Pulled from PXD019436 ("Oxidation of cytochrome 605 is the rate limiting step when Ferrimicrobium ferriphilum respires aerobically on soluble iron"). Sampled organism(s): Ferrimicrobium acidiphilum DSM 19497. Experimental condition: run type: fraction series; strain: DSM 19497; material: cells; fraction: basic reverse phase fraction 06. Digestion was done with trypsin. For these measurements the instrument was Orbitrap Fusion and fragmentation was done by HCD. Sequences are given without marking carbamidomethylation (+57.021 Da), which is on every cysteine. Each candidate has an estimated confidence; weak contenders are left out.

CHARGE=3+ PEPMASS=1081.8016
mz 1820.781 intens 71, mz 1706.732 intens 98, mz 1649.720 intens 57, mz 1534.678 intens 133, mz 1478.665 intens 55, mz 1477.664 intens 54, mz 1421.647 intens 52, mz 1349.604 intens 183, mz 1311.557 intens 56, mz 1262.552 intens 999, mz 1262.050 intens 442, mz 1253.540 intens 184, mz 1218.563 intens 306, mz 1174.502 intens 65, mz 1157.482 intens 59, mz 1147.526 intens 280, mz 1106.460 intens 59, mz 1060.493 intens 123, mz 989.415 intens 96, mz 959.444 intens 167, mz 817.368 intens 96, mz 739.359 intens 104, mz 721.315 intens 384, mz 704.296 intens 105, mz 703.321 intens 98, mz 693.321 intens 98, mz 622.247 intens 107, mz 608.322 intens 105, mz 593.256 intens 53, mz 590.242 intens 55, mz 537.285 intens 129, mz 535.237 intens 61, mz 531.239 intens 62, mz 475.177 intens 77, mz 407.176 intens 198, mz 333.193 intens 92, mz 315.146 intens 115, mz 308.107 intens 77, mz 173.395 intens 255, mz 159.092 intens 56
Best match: WQCFVPCGAGFLNGN(+0.98)GGAMASTGYMAGFWK
Conf.: fairly high
Alternative assignments: WQCFVPCGAGFLN(+0.98)GNGGAMASTGYMAGFWK - very low
Modifications: deamidation on N15; Theoretical neutral mass: 3242.3871 Da; Mass error: -1.3 ppm; Intensity explained: 85%; Bond coverage: 19 of 29; Stretches of unproven order: W1-Q2, P6-A9, G10-L12, G17-A18, G23-Y24, G27-F28, W29-K30
Labelled peaks for the leading candidate: 159.092 -> Imm-W | 308.107 -> int. CF | 315.146 -> b2 | 333.193 -> y2 | 407.176 -> int. CFV | 475.177 -> b3 | 535.237 -> int. QCFV | 537.285 -> y4 | 590.242 -> int. PCGAGF | 608.322 -> y5 | 622.247 -> b4 | 693.321 -> a5 | 704.296 -> b5-NH3 | 721.315 -> b5 | 739.359 -> y6 | 959.444 -> y8 | 1060.493 -> y9 | 1106.460 -> b9 | 1147.526 -> y10 | 1218.563 -> y11 | 1253.540 -> y25-NH3^2 | 1262.050 -> y25^2 | 1262.552 -> y25^2 isotope | 1349.604 -> y12 | 1477.664 -> y14 | 1478.665 -> y14 isotope | 1534.678 -> y15 | 1649.720 -> y16 | 1706.732 -> y17 | 1820.781 -> y18